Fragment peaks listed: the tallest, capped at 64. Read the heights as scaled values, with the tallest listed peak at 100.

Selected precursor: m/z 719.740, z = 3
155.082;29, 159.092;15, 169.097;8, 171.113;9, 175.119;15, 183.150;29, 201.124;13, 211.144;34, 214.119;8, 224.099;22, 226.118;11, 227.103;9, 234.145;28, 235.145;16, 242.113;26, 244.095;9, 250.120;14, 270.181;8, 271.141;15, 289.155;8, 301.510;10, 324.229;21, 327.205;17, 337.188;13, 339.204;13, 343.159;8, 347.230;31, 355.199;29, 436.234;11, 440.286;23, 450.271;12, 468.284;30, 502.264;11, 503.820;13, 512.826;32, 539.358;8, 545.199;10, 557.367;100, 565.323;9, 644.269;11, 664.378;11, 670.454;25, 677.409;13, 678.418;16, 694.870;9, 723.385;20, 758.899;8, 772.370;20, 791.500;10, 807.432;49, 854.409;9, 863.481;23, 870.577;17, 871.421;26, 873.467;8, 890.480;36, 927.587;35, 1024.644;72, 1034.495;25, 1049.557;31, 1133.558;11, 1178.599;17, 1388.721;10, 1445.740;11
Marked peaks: 234.145 -> y(2) | 347.230 -> y(3) | 557.367 -> y(5) | 670.454 -> y(6) | 870.577 -> y(8) | 927.587 -> y(9) | 1024.644 -> y(10) | 512.826 -> y(10)²⁺ | 772.370 -> b(6) | 871.421 -> b(7) | 1034.495 -> b(8) | 1133.558 -> b(9) | 539.358 -> y(5)-H2O | 270.181 -> y(5)-H2O²⁺ | 503.820 -> y(10)-H2O²⁺ | 211.144 -> b(2)-NH3 | 854.409 -> b(7)-NH3 | 155.082 -> int. PG | 201.124 -> int. SL | 242.113 -> int. PGS | 244.095 -> int. NE | 324.229 -> int. LLP | 355.199 -> int. PGSL | 468.284 -> int. PGSLL | 545.199 -> int. DWNE | 159.092 -> imm W
Peptide call: VKDWNEVYVPGSLLPIISK (0.99)
Mods: none
Calculated mass: 2156.1881 Da
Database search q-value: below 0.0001
Source protein: Glutamate synthase subunit beta (OGH68_08785, A0ABY6I3K6)
Measured neutral mass: 2156.198 Da
Order taken from the database: V1-E6, S12-L13, P15-I16, S18-K19
Another precursor seems to contribute: LGVNYPAGPLEWGEKLGFGR, 3+, precursor 720.71. Ions: 171.113 -> b(2) | 175.119 -> y(1) | 436.234 -> y(4) | 677.409 -> y(6) | 863.481 -> y(8) | 1049.557 -> y(9) | 1178.599 -> y(10)

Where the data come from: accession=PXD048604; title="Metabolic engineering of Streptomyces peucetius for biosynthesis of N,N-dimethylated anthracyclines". The sample was prepared from Streptomyces peucetius subsp. caesius. enzyme=trypsin. Note that the data were acquired on Q Exactive HF with HCD fragmentation.